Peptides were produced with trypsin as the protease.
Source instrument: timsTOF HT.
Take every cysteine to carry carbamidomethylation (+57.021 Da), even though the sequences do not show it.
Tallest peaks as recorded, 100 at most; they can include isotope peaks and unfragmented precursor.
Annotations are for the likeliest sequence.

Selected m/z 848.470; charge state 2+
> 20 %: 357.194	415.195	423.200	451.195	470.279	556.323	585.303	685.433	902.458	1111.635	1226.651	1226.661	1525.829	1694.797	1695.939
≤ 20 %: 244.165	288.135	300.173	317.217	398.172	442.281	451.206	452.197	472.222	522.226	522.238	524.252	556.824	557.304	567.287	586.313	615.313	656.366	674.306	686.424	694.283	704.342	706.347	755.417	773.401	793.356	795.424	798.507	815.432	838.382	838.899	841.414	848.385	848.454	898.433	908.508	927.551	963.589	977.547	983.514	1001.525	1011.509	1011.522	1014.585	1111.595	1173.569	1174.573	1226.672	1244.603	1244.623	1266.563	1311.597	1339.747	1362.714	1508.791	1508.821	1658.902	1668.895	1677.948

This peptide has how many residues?
A total of 16 residues.

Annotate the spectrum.
1111.64 = y_11; 1695.94 = prec; 585.30 = b_5; 357.19 = b_3; 1525.83 = y_14; 415.20 = int(WLD); 556.32 = y_11 2+; 685.43 = y_7; 470.28 = b_4; 1226.66 = y_12; 798.51 = y_8; 1011.51 = b_9; 442.28 = a_4; 567.29 = b_5-H2O; 927.55 = y_9; 300.17 = int(LW); 1339.75 = y_13; 557.30 = a_5; 556.82 = y_11 2+ isotope; 1014.59 = y_10; 317.22 = y_3; 898.43 = b_8; 983.51 = a_9; 1508.79 = y_14-NH3

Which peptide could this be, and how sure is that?
GLWLDPSELPSALIGK - 0.99

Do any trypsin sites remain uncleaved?
None were missed.

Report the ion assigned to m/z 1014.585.
It is y_10 at m/z 1014.585: the last 10 residues (SELPSALIGK), charge 1+.

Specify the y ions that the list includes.
y3, y7, y8, y9, y10, y11, y12, y13 and y14.

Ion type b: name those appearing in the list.
b3, b4, b5, b8 and b9.